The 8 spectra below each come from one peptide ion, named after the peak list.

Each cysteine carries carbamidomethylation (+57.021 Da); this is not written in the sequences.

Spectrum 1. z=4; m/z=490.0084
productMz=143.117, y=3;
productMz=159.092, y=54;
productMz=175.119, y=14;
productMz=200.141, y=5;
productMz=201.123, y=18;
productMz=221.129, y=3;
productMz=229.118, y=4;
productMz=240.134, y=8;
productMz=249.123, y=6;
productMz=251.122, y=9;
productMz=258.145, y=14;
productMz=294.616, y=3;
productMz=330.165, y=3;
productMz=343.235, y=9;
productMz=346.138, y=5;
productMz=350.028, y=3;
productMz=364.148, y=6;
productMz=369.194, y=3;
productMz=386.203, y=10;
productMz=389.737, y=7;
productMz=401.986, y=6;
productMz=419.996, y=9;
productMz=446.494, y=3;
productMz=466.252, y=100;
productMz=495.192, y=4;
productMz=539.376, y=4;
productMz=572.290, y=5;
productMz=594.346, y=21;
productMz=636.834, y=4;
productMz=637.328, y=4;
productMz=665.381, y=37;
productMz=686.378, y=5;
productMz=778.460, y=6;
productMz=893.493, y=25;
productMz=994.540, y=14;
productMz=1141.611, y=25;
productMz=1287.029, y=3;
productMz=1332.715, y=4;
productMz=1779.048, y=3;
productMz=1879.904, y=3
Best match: ISGLQWMFTDIAKPGHR
How sure: near certain, 99%
Monoisotopic mass: 1956.0040 Da | Bonds covered: 12 of 16 | Source protein: Putative CPISPR-associated protein (NVIE_017360, A0A060HKK0) | Taxon: Nitrososphaera viennensis
Labelled peaks: {"immonium W": 159.09, "y1": 175.12, "AK internal": 200.14, "b2": 201.12, "FT-CO internal": 221.13, "DI internal": 229.12, "b3-H2O": 240.13, "FT internal": 249.12, "b3": 258.15, "TDI internal": 330.17, "FTD-H2O internal": 346.14, "FTD internal": 364.15, "y3": 369.19, "SGLQ internal": 386.20, "y7 2+": 389.74, "y4": 466.25, "MFTD internal": 495.19, "y5": 594.35, "y11 2+": 636.83, "y6": 665.38, "y7": 778.46, "y8": 893.49, "y9": 994.54, "y10": 1141.61}

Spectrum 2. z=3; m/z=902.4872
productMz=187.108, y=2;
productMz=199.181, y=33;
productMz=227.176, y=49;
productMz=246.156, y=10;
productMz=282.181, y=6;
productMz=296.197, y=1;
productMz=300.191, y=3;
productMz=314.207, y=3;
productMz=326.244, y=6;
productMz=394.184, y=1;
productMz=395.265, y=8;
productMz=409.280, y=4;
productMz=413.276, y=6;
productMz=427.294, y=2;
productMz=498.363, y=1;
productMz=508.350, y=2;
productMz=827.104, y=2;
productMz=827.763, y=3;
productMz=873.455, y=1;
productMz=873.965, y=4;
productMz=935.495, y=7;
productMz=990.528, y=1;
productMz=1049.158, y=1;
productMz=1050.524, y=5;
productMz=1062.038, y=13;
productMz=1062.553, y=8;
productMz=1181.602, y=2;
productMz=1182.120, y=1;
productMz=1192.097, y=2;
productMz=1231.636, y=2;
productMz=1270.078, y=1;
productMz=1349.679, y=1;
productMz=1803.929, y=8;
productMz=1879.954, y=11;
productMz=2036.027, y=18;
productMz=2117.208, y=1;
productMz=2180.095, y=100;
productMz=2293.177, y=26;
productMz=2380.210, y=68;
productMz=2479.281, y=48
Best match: LLVSLGSGVTIEKSRDDALNYVEAR
How sure: very likely, 90%
Monoisotopic mass: 2704.4396 Da | Bonds covered: 10 of 24 | Source protein: Prefoldin subunit alpha (pfdA, A0A060HV45) | Taxon: Nitrososphaera viennensis
Labelled peaks: {"VS internal": 187.11, "a2": 199.18, "b2": 227.18, "y2": 246.16, "LVS-H2O internal": 282.18, "VTI-H2O internal": 296.20, "LVS internal": 300.19, "VTI internal": 314.21, "b3": 326.24, "b4-H2O": 395.27, "b4": 413.28, "b5-H2O": 508.35, "y8": 935.50, "y9": 1050.52, "y19 2+": 1062.04, "y22-H2O 2+": 1181.60, "y23-NH3 2+": 1231.64, "y16": 1879.95, "y18": 2036.03, "y20": 2180.10, "y21": 2293.18, "y22": 2380.21, "y23": 2479.28}

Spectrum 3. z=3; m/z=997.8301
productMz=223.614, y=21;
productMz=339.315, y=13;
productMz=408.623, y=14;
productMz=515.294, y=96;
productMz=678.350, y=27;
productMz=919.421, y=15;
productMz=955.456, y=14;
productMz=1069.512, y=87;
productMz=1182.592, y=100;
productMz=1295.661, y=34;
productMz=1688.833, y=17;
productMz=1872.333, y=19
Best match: QGDFKDEVILSAYETLINNYYPKDR
How sure: very likely, 90%
Monoisotopic mass: 2990.4662 Da | Bonds covered: 8 of 24 | Source protein: Sulfate adenylyltransferase (sat, A0A060HJQ1) | Taxon: Nitrososphaera viennensis
Labelled peaks: {"y4": 515.29, "y5": 678.35, "b8": 919.42, "y7": 955.46, "y8": 1069.51, "y9": 1182.59, "y10": 1295.66, "y13": 1688.83}

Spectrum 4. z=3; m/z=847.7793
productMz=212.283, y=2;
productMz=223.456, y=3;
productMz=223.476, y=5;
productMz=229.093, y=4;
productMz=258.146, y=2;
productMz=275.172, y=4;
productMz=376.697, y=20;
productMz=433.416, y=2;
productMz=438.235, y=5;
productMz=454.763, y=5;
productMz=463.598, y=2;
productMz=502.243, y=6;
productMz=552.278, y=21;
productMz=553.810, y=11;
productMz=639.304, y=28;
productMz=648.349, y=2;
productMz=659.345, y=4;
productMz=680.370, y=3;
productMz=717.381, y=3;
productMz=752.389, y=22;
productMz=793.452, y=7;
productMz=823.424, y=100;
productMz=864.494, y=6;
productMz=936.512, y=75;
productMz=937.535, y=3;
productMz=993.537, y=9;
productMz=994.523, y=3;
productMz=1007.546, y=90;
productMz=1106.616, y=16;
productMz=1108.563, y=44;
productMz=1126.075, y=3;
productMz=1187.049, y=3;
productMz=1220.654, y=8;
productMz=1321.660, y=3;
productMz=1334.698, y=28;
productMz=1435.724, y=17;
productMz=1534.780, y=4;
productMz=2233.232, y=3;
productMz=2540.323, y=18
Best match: MRVDHIAIAVNNVDEALKNYQK
How sure: near certain, 99%
Monoisotopic mass: 2540.3169 Da | Bonds covered: 17 of 21 | Source protein: Methylmalonyl-CoA epimerase (NVIE_028610, A0A060HPR9) | Taxon: Nitrososphaera viennensis
Labelled peaks: {"NN internal": 229.09, "y2-NH3": 258.15, "y2": 275.17, "b6 2+": 376.70, "y3": 438.24, "b4": 502.24, "y4": 552.28, "b10 2+": 553.81, "b5": 639.30, "b12-NH3 2+": 659.35, "y5": 680.37, "b13 2+": 717.38, "b6": 752.39, "y6": 793.45, "b7": 823.42, "y7": 864.49, "b8": 936.51, "y8": 993.54, "b9": 1007.55, "b10": 1106.62, "y9": 1108.56, "b11": 1220.65, "b12": 1334.70, "y12": 1435.72, "y13": 1534.78}

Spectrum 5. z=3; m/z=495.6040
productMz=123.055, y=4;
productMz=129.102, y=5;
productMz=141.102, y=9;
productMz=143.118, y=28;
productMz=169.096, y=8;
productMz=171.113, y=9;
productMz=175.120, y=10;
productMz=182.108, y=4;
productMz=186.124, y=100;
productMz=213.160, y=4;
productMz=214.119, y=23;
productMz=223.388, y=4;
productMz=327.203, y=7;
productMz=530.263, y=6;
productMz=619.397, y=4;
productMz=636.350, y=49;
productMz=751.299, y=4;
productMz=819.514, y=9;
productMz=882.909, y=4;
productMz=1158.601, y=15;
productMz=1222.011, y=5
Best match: NVLVVEFSHRER
How sure: very likely, 90%
Monoisotopic mass: 1483.7896 Da | Bonds covered: 4 of 11 | Source protein: CCA-adding enzyme (cca, A0A060HNR9) | Taxon: Nitrososphaera viennensis
Labelled peaks: {"y1": 175.12, "a2": 186.12, "VL internal": 213.16, "b2": 214.12, "b3": 327.20, "y8 2+": 530.26, "y10 2+": 636.35, "y9": 1158.60}

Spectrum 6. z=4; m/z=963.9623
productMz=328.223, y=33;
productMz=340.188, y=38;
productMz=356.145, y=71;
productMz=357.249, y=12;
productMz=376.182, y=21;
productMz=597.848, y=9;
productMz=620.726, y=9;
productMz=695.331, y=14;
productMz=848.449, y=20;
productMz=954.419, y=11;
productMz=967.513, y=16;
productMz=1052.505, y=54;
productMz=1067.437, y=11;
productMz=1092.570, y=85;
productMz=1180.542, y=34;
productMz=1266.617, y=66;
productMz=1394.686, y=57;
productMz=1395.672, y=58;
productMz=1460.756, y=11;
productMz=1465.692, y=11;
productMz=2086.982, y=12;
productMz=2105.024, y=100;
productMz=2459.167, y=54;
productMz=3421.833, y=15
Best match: TLLFYNHYDVQPEEPLELWEDEPFSGTVKDNK
How sure: very likely, 90%
Monoisotopic mass: 3851.8207 Da | Bonds covered: 7 of 31 | Source protein: Putative peptidase M20 (NVIE_028190, A0A060HNP7) | Taxon: Nitrososphaera viennensis
Labelled peaks: {"b3": 328.22, "EPL internal": 340.19, "PEE internal": 356.15, "y3": 376.18, "PEEPLE internal": 695.33, "y8": 848.45, "y10": 1092.57, "b10": 1266.62, "b11": 1394.69, "y13": 1465.69, "y18-NH3": 2086.98, "y21": 2459.17}

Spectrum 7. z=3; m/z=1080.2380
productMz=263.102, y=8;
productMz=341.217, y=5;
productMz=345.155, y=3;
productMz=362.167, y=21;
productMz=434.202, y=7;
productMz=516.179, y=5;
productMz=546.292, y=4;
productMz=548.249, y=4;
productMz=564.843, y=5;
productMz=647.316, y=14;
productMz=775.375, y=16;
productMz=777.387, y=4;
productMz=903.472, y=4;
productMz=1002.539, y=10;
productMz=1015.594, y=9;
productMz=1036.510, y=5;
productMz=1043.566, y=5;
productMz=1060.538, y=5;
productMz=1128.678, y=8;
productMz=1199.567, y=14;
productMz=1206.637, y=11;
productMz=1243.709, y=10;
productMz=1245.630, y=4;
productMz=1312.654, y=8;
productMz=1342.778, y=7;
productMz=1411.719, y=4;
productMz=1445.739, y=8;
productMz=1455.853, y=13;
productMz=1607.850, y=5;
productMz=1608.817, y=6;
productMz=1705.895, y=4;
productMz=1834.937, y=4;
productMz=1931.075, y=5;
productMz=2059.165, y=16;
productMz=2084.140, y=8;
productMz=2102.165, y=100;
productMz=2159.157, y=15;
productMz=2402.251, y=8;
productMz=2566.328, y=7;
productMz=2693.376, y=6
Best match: VIQLLEEFGITEKMPVVIYDDTFGALAAR
How sure: very likely, 90%
Monoisotopic mass: 3237.6995 Da | Bonds covered: 7 of 28 | Source protein: Putative rhodanese sulfurtransferase (NVIE_025130, A0A060HUL3) | Taxon: Nitrososphaera viennensis
Labelled peaks: {"b3": 341.22, "y9-H2O": 903.47, "y10": 1036.51, "y11": 1199.57, "b11": 1243.71, "y12": 1312.65, "y13": 1411.72, "y15": 1607.85}

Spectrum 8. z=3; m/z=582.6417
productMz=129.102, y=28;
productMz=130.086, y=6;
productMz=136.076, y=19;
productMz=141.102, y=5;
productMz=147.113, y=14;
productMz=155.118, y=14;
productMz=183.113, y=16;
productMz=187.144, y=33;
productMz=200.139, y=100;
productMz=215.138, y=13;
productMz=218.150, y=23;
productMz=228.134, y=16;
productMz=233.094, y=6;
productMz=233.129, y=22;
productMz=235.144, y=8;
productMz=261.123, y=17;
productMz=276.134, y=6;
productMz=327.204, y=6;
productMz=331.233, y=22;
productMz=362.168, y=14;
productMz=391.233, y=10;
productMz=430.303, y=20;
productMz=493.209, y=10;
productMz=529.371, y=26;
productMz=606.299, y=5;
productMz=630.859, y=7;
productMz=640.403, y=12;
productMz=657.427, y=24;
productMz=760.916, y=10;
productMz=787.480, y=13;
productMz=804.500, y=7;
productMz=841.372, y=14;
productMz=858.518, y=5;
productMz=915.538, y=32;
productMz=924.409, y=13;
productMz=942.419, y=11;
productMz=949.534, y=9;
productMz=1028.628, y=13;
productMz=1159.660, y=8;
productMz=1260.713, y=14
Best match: KYVYDGDTFQVVLAK
How sure: near certain, 99%
Monoisotopic mass: 1744.9036 Da | Bonds covered: 9 of 14 | Source protein: anthranilate synthase (trpE, A0A060HGE2) | Taxon: Nitrososphaera viennensis
Labelled peaks: {"y1-H2O": 129.10, "y1-NH3": 130.09, "immonium Y": 136.08, "y1": 147.11, "y2-H2O": 200.14, "y2": 218.15, "QVV internal": 327.20, "y3": 331.23, "b3": 391.23, "y4": 430.30, "y5": 529.37, "y6-NH3": 640.40, "y6": 657.43, "y7": 804.50, "b7": 841.37, "b8-H2O": 924.41, "b8": 942.42}

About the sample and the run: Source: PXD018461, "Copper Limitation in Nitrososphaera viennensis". Sampled organism(s): Nitrososphaera viennensis EN76. The study examines how the soil ammonia-oxidizing archaeon Nitrososphaera viennensis responds to copper limitation induced by the chelator TETA. Transcriptomics compared copper-limited and copper-replete cultures. Proteomics covered only two copper-limited cultures harvested on day 13, with no control proteomes. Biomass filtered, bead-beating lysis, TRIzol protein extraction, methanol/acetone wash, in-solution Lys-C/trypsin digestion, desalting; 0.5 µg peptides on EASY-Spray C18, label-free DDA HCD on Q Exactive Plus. Enzymatic digestion was performed using trypsin. Mass spectrometer: Q Exactive Plus. Processing: isotope clusters collapsed and converted to charge 1; other peaks left as measured.